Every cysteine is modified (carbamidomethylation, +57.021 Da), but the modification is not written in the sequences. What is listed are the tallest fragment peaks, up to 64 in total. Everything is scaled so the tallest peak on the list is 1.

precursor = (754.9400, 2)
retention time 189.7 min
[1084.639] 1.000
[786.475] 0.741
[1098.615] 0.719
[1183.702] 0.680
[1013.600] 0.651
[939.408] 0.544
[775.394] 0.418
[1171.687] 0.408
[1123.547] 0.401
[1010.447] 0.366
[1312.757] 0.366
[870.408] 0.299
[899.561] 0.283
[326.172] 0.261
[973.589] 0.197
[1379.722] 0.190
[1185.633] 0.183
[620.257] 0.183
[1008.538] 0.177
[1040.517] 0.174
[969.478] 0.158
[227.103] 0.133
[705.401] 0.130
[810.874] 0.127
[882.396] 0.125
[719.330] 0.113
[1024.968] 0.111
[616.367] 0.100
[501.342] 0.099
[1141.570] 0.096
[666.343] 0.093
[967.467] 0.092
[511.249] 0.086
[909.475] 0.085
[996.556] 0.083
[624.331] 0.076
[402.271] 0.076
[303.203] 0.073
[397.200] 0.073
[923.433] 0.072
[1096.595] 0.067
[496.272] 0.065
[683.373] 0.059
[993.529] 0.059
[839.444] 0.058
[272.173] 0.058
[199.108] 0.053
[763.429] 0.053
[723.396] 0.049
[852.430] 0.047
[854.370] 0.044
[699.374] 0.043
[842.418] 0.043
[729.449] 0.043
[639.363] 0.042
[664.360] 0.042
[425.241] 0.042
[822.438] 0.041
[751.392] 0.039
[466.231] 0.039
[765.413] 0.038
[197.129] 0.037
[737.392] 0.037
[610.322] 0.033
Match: VPEVANLGLDVVGVK (0.99)
Monoisotopic mass: 1507.8610 Da; Precursor error: +2.9 ppm; Matched intensity: 46%; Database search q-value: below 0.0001; Protein match: Glutathione reductase (BN1205_004990, A0A125YVR9); Taxon: Toxoplasma gondii; Precursor neutral mass: 1507.865 Da; Order not fixed by the main ion series: G13-K15
Assigned peaks:
[1084.639] 1.000 "y11"
[786.475] 0.741 "y8"
[1098.615] 0.719 "none"
[1183.702] 0.680 "y12"
[1013.600] 0.651 "y10"
[939.408] 0.544 "none"
[775.394] 0.418 "none"
[1171.687] 0.408 "none"
[1123.547] 0.401 "none"
[1010.447] 0.366 "none"
[1312.757] 0.366 "y13"
[870.408] 0.299 "none"
[899.561] 0.283 "y9"
[326.172] 0.261 "b3"
[973.589] 0.197 "none"
[1379.722] 0.190 "none"
[1185.633] 0.183 "none"
[620.257] 0.183 "none"
[1008.538] 0.177 "b10"
[1040.517] 0.174 "none"
[969.478] 0.158 "none"
[227.103] 0.133 "internal PE"
[705.401] 0.130 "y14++"
[810.874] 0.127 "none"
[882.396] 0.125 "none"
[719.330] 0.113 "none"
[1024.968] 0.111 "none"
[616.367] 0.100 "y6"
[501.342] 0.099 "y5"
[1141.570] 0.096 "none"
[666.343] 0.093 "none"
[967.467] 0.092 "none"
[511.249] 0.086 "internal PEVAN"
[909.475] 0.085 "none"
[996.556] 0.083 "none"
[624.331] 0.076 "none"
[402.271] 0.076 "y4"
[303.203] 0.073 "y3"
[397.200] 0.073 "none"
[923.433] 0.072 "none"
[1096.595] 0.067 "none"
[496.272] 0.065 "b5"
[683.373] 0.059 "none"
[993.529] 0.059 "none"
[839.444] 0.058 "none"
[272.173] 0.058 "none"
[199.108] 0.053 "internal PE-CO"
[763.429] 0.053 "none"
[723.396] 0.049 "b7"
[852.430] 0.047 "none"
[854.370] 0.044 "none"
[699.374] 0.043 "none"
[842.418] 0.043 "none"
[729.449] 0.043 "y7"
[639.363] 0.042 "none"
[664.360] 0.042 "none"
[425.241] 0.042 "b4"
[822.438] 0.041 "none"
[751.392] 0.039 "none"
[466.231] 0.039 "none"
[765.413] 0.038 "none"
[197.129] 0.037 "b2"
[737.392] 0.037 "none"
[610.322] 0.033 "b6"

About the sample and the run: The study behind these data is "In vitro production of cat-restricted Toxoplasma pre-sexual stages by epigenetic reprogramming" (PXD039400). Species in the dataset: Homo sapiens and Toxoplasma gondii RH. Conditions of this sample: strain: RH AP2XII-1 mAID / AP2XI-2 mAID; material: infected human foreskin fibroblast cells; genotype: AP2XII-1 and AP2XI-2 conditional double knockdown (auxin-inducible degron); treatment: indole-3-acetic acid (AP2 depletion); time: 48 h; medium: DMEM with 10% fetal bovine serum. Cleavage enzyme: trypsin. Note that the instrument was Q Exactive HF.